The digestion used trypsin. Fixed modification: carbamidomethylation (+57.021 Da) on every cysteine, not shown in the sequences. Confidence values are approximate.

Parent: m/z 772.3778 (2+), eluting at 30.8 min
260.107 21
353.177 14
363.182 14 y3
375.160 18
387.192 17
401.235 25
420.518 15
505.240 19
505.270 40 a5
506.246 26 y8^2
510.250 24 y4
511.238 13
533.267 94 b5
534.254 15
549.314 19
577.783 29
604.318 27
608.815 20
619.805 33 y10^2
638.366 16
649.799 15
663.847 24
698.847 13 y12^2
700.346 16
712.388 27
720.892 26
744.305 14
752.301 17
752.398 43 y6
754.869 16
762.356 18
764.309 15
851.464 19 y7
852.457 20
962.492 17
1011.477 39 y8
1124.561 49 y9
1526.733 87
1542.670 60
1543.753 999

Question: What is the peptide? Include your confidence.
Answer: FGTNICVNKFDTK
Confidence: 99%
Other possibilities: n/a